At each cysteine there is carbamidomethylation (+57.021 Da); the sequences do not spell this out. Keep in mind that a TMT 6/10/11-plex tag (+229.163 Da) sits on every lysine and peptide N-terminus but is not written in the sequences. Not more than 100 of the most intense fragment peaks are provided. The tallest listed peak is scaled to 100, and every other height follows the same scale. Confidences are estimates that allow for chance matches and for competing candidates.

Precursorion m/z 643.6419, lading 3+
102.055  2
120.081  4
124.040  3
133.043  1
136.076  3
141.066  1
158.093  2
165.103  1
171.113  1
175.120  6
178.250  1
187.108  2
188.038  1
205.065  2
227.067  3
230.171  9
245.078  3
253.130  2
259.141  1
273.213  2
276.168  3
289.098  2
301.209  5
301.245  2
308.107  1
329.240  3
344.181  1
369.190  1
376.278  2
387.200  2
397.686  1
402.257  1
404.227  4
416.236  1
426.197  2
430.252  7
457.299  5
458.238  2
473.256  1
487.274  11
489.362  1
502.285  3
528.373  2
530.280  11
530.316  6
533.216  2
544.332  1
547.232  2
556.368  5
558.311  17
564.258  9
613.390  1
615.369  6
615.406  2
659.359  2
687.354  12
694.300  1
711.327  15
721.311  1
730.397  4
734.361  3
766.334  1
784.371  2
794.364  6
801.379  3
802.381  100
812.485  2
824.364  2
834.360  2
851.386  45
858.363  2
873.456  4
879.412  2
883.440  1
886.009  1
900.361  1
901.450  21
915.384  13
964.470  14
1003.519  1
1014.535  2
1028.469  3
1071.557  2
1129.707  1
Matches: {"AEGAEDVIGM(ox)FCQTR": "very strong"}
Modifications: oxidation on M10
Chemical formula: C77[13C]4H130N21[15N]O28S2
Precursor mass error: +3.5 ppm
Bonds covered: 14 of 14
Protein match: Glutamyl-tRNA(Gln) amidotransferase subunit A (gatA, B8FP46)
Residues: 333-347
Organism: Desulfitobacterium hafniense
Stretches of unproven order: none
Ions assigned: 175.120 (y(1)); 276.168 (y(2)); 404.227 (y(3)); 564.258 (y(4)); 711.327 (y(5)); 858.363 (y(6)); 915.384 (y(7)); 1028.469 (y(8)); 301.209 (b(1)); 430.252 (b(2)); 487.274 (b(3)); 558.311 (b(4)); 687.354 (b(5)); 802.381 (b(6)); 901.450 (b(7)); 1014.535 (b(8)); 1071.557 (b(9)); 158.093 (y(1)-17); 259.141 (y(2)-17); 387.200 (y(3)-17); 547.232 (y(4)-17); 694.300 (y(5)-17); 794.364 (y(6)-64); 851.386 (y(7)-64); 964.470 (y(8)-64); 784.371 (b(6)-18); 883.440 (b(7)-18); 273.213 (a(1)); 402.257 (a(2)); 530.316 (a(4)); 659.359 (a(5)); 873.456 (a(7)); 171.113 (internal IG); 205.065 (internal GM(ox)); 227.067 (internal ED-18); 245.078 (internal ED); 289.098 (internal CQ); 308.107 (internal FC); 102.055 (Imm-E); 120.081 (Imm-F); 133.043 (Imm-C(cam)); 230.171 (intact tag)

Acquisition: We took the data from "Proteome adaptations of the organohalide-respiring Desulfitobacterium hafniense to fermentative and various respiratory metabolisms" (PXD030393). Material from Desulfitobacterium hafniense DCB-2 was analysed. Sample conditions: strain: DCB-2; material: cells; extract: OFF-Gel peptide fraction; fraction: 01. Digestion protease: trypsin. Mass spectrometer Orbitrap Fusion Lumos, fragmentation HCD.